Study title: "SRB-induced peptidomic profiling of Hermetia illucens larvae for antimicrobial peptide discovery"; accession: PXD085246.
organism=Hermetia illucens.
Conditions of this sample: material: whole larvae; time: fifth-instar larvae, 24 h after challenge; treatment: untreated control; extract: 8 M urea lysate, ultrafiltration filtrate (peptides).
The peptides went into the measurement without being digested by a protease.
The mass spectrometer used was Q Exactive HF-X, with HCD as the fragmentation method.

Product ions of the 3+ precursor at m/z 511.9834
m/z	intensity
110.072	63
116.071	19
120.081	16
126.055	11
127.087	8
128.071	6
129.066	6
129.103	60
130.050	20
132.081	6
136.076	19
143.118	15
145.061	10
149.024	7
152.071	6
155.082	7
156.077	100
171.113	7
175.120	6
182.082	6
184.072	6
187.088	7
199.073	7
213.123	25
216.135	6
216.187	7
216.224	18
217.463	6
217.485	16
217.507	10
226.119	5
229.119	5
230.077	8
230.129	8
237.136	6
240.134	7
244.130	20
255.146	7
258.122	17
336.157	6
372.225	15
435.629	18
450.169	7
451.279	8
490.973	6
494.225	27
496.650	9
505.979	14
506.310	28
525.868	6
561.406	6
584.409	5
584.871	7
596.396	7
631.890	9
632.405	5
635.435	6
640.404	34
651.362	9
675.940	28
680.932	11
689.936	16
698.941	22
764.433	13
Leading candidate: NDLIKRARLAKVH - 90%
Modified residues: none | Theoretical neutral mass: 1532.9263 Da | Precursor mass error: +1.3 ppm | Matched intensity: 35% | Protein: Achaete scute target 1 (HERILL_LOCUS7238, A0A7R8UP59) | Residues: 292-304 | Precursor neutral mass: 1532.928 Da
Interpreted peaks: Imm-H at 110.07; y1+ at 156.08; b2+ at 230.08; y2-H2O+ at 237.14; y2+ at 255.15; y11+++ at 435.63; prec-H2O+++ at 505.98; prec-NH3+++ at 506.31; y10++ at 596.40; b11-NH3++ at 631.89; b11++ at 640.40; b12-H2O++ at 680.93; b12++ at 689.94